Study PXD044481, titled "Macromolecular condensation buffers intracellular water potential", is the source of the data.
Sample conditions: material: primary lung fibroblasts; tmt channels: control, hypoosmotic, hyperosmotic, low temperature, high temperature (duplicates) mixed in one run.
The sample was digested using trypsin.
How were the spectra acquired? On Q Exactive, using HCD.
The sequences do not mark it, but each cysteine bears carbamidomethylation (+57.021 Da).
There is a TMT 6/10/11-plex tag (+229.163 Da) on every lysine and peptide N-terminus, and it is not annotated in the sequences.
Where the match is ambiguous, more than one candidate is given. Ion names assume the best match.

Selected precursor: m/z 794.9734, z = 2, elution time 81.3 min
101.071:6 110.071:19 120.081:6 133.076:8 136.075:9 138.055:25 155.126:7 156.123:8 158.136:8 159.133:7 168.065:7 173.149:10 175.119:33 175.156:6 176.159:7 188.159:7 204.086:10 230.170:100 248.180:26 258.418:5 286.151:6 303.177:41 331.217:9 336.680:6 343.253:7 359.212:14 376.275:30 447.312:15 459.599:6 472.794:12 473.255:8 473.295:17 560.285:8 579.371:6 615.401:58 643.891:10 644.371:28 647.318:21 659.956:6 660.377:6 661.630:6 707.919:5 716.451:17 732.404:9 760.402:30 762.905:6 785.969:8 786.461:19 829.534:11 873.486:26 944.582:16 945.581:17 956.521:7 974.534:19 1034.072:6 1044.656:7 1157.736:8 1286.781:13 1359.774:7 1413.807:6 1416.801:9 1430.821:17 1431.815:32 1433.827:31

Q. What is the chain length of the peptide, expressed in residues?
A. The peptide has 11 residues.

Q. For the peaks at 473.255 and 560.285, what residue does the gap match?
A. The spacing of 87.030 matches serine (S), whose residue mass is 87.032.

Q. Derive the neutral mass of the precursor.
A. 1587.932 Da, the result of (m/z minus 1.00728) times 2.

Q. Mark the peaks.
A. {"376.275": "y1", "447.312": "y2", "615.401": "y4", "716.451": "y5", "829.534": "y6", "359.212": "b1", "473.255": "b2", "560.285": "b3", "647.318": "b4", "760.402": "b5", "873.486": "b6", "974.534": "b7", "956.521": "b7-H2O", "331.217": "a1", "732.404": "a5", "785.969": "prec-H2O++", "786.461": "prec-NH3++", "230.170": "cleaved tag"}

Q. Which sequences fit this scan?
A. ENSSLLTPAAK - 0.90

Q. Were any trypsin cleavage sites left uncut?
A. No site was missed.

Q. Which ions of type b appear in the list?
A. b1, b2, b3, b4, b5, b6 and b7.

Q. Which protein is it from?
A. Transcription initiation factor TFIID subunit 11 (Taf11, Q99JX1), residues 72 to 82.

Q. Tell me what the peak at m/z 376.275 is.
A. The signal at m/z 376.275 is annotated y1: the last residue (K), charge 1+.